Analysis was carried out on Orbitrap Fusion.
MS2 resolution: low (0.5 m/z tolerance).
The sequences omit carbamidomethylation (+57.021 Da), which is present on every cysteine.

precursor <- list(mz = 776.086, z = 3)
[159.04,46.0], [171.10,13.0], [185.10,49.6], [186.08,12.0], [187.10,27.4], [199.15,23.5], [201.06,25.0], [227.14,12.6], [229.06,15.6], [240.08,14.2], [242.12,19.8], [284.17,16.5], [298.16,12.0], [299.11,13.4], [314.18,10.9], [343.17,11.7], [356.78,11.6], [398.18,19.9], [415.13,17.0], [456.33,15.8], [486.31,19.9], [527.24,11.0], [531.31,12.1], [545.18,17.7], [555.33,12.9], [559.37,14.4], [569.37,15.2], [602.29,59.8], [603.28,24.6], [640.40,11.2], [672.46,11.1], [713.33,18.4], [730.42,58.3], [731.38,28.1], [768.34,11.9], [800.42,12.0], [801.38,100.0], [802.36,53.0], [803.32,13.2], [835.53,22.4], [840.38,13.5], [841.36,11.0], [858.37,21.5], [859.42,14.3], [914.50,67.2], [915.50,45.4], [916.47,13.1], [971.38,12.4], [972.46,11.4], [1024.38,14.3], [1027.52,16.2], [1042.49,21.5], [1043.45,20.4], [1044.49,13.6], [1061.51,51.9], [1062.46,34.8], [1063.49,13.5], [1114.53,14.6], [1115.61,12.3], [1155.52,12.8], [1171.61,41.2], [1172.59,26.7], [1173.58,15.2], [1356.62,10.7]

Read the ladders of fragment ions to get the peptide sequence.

The 3+ precursor at m/z 776.086 corresponds to a neutral mass of 2325.236 Da.

Reading from the C-terminal end, the y series starts at water plus a proton (19.018):
y ion 185.10: +166.08 = an unresolved gap
y ion 284.17: +99.07 = V
y ion 398.18: +114.01 = N
y ion 545.18: +147.00 = F
y ion 602.29: +57.11 = G
y ion 730.42: +128.13 = K/Q
y ion 801.38: +70.96 = A
y ion 914.50: +113.12 = L/I
y ion 1027.52: +113.02 = L/I
y ion 1114.53: +87.01 = S
y ion 1171.61: +57.08 = G
Gap from the last y ion to MH+: 1154.63 = an unresolved gap

Here is the b series, read from the N-terminus and starting from a proton (1.007):
b2 229.06: +228.05 = a mass that would fit D + L/I, or E + V, or M + P, or N + N
b3 415.13: +186.07 = W
b ion 858.37: +443.24 = an unresolved gap
b ion 971.38: +113.01 = L/I
b ion 1042.49: +71.11 = A
b ion 1155.52: +113.03 = L/I

Partial sequence: <228.05>W<443.24>LALGSLLA(K/Q)GFNV<166.08>. Any L could be I.

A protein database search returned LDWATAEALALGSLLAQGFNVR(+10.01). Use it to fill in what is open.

LD accounts for the 228.05 gap (calc. 228.111).
ATAEA accounts for the 443.24 gap (calc. 443.202).
R(+10.01) accounts for the 166.08 gap (calc. 166.109).
Calculated mass 2325.236 Da; observed 2325.236 Da.

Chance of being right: 0.99
What each peak is: 185.10 (y1); 284.17 (y2); 398.18 (y3); 545.18 (y4); 602.29 (y5); 730.42 (y6); 801.38 (y7); 914.50 (y8); 1027.52 (y9); 1114.53 (y10); 1171.61 (y11); 229.06 (b2); 415.13 (b3); 858.37 (b8); 971.38 (b9); 1042.49 (b10); 1155.52 (b11); 527.24 (y4-H2O); 713.33 (y6-NH3); 840.38 (b8-H2O); 201.06 (a2); 486.31 (b4 or b9^2); 569.37 (b11-H2O^2 or b5-H2O); 159.04 (imm W); 603.28 (y5 isotope); 731.38 (y6 isotope); 802.36 (y7 isotope); 859.42 (b8 isotope); 915.50 (y8 isotope); 1115.61 (y10 isotope); 1172.59 (y11 isotope)